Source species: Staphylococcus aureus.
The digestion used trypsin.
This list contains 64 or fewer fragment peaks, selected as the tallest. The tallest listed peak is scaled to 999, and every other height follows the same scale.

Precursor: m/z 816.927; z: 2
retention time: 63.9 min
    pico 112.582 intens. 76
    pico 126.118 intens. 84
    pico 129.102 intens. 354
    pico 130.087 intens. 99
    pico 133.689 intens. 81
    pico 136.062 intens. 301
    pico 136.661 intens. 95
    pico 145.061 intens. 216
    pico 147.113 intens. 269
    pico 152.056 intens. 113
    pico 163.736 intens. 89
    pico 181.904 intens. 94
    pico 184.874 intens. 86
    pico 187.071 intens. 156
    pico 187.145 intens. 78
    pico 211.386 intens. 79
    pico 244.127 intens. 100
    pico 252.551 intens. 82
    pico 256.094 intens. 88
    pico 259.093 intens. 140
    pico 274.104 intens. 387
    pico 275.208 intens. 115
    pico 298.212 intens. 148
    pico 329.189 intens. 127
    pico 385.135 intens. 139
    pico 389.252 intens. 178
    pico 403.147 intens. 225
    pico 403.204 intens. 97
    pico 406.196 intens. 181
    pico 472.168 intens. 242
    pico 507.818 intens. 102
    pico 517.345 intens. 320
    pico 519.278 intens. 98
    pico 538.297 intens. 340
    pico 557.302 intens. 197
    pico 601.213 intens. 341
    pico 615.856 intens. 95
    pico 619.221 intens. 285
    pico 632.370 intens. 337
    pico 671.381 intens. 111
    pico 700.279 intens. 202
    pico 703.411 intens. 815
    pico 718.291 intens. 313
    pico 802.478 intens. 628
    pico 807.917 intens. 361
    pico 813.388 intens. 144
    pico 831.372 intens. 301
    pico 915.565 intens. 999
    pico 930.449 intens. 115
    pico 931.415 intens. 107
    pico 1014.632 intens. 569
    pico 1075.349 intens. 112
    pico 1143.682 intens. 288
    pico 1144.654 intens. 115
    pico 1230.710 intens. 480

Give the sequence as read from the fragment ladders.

Precursor: m/z 816.927; charge: 2+; neutral mass: 1631.839 Da.

Series: y; read from: C-terminus; start: water plus a proton (19.018):
y1 147.113: +128.095 = K
y2 275.208: +128.095 = K
y3 389.252: +114.044 = N
y4 517.345: +128.093 = K
y5 632.370: +115.025 = D
y6 703.411: +71.041 = A
y7 802.478: +99.067 = V
y8 915.565: +113.087 = L/I
y9 1014.632: +99.067 = V
y10 1143.682: +129.050 = E
y11 1230.710: +87.028 = S
From the last y ion to the intact peptide (MH+): 402.14 = residues left unassigned

b ladder (N-terminus first), start = proton (1.007):
b2 145.061: +144.054 = possibly G + S
b3 274.104: +129.043 = E
b4 403.147: +129.043 = E
b6 619.221: +216.074 = possibly D + T, or E + S
b7 718.291: +99.070 = V
b8 831.372: +113.081 = L/I
b9 930.449: +99.077 = V

These singly charged ions give only part of the sequence: (144.054 Da)EESEVLVADKNKK. L is written for L/I.

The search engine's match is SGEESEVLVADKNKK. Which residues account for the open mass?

SG weighs 144.053, for the gap of 144.054.
The whole peptide comes to 1631.837 Da, against 1631.839 measured.

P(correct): 0.99
Identified fragments: 915.565 y8 | 703.411 y6 | 802.478 y7 | 1014.632 y9 | 1230.710 y11 | 274.104 b3 | 807.917 precursor-18^2 | 129.102 y1-18 | 601.213 b6-18 | 632.370 y5 | 517.345 y4 | 718.291 b7 | 831.372 b8 | 1143.682 y10 | 619.221 b6 | 147.113 y1 | 472.168 b5-18 | 403.147 b4 | 145.061 b2 | 700.279 b7-18 | 389.252 y3 | 187.071 int(GE) | 259.093 int(EE) | 385.135 b4-18 | 930.449 b9 | 275.208 y2 | 671.381 y12-18^2 | 507.818 y9^2 | 130.087 y1-17 | 615.856 y11^2 | 256.094 b3-18